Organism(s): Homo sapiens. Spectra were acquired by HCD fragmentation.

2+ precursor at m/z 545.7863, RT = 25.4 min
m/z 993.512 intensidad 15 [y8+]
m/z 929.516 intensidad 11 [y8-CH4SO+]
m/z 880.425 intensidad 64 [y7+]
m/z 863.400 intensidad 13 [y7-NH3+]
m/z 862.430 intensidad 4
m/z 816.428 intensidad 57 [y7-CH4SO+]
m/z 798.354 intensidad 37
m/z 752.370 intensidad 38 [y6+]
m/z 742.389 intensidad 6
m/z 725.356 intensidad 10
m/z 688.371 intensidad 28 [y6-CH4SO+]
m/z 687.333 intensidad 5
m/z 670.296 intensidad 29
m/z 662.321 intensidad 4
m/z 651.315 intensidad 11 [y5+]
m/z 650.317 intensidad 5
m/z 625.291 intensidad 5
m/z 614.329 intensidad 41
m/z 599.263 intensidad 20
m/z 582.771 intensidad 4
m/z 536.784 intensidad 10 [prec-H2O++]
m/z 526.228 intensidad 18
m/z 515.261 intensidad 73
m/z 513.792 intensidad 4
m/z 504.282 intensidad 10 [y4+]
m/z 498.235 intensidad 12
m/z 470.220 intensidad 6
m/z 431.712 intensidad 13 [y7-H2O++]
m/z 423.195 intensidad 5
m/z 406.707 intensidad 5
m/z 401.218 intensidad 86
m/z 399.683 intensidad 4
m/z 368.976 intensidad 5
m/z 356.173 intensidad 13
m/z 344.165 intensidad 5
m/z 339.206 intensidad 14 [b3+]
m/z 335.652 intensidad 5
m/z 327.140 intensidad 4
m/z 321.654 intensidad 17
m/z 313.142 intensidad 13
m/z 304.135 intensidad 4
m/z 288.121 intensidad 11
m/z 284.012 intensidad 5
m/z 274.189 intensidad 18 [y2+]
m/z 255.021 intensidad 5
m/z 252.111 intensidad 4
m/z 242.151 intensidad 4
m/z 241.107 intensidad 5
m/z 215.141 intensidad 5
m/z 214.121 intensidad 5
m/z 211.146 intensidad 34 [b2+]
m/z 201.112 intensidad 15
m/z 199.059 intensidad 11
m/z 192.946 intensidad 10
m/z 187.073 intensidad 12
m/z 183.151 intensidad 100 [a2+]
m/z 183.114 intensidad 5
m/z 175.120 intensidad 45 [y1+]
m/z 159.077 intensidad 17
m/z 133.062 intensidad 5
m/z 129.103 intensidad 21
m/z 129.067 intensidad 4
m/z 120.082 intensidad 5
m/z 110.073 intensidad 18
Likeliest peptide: PIQTM(+15.99)TEVR (near certain, 99%)
Mods: oxidation on M5; Calculated mass: 1089.5488 Da; Precursor error: +8.4 ppm; Matched intensity: 44%; Backbone bonds with an ion: 7 of 8; Source protein: T-complex protein 1 subunit epsilon (CCT5, P48643); Location: 470-478; Measured neutral mass: 1089.558 Da